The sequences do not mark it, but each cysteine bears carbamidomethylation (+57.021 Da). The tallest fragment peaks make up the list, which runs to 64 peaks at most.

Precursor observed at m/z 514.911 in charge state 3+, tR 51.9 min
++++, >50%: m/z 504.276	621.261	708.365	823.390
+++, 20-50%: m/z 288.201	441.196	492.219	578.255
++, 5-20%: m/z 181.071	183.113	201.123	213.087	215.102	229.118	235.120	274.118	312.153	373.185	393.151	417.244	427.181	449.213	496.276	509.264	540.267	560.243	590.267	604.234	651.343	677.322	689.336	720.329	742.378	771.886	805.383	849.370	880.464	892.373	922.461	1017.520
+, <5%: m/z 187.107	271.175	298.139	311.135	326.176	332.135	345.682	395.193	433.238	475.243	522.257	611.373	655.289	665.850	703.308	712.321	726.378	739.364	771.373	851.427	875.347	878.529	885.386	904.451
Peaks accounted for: y2 +LR = 288.201; y3 +E = 417.244; y4 +S = 504.276; y5 +F = 651.343; y5^2+ = 326.176; y6 +G = 708.365; y7 +D = 823.390; y8 +V = 922.461; b1 +(+43.01)-H = 181.071; b3 +PD = 393.151; b4 +V = 492.219; b5 +E = 621.261; b5^2+ = 311.135; b6 +V = 720.329; b8 +DG = 892.373; y2-17 = 271.175; y6-18^2+ = 345.682; y7-18 = 805.383; y8-18 = 904.451; int DV-28 = 187.107; int VE-28 = 201.123; int PD = 213.087; int DV = 215.102; int VE = 229.118; int PDV = 312.153; int PDVE = 441.196; int PDVEV = 540.267; int PDVEVD = 655.289
Shortlist:
#1 (+43.01)-HPDVEVDGFSELR: confident
Modifications: carbamylation on the N-terminus
Chemical formula: C66H99N19O24
Calculated monoisotopic mass: 1541.7110 Da
Observed mass: 1541.711 Da
Order taken from the database: P2-D3, L12-R13

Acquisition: In terms of species, the sample is from Homo sapiens. Conditions of this sample: strain: BT-474; material: cultured breast cancer cells; extract: full proteome, hydrophilic strong anion exchange fractionation; fraction: 22. The proteins were cleaved with trypsin. Fragmentation type: HCD.